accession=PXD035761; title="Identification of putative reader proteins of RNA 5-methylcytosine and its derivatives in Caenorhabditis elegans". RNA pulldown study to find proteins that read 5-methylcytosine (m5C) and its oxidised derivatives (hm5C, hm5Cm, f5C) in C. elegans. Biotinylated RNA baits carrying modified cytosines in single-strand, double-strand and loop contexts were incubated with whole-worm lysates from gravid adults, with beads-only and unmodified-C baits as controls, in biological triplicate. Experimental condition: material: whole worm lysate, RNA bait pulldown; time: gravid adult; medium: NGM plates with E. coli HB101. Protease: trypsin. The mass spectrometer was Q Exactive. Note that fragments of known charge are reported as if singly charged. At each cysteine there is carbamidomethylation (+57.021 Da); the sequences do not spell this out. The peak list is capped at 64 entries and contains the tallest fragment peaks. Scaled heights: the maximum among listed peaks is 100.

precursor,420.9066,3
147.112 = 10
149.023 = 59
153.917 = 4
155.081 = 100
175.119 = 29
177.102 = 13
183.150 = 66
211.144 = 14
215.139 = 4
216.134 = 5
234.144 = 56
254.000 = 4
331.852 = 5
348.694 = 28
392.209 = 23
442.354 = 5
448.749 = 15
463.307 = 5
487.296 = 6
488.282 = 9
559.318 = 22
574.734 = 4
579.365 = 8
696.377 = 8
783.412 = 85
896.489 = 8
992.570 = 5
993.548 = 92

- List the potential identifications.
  {"GPLPISHDVLGR": "99%"}

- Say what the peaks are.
  155.081 → b2
175.119 → y1
183.150 → internal PL-CO
211.144 → internal PL
331.852 → y9+++
348.694 → y6++
392.209 → y7++
448.749 → y8++
559.318 → y5
696.377 → y6
783.412 → y7
896.489 → y8
993.548 → y9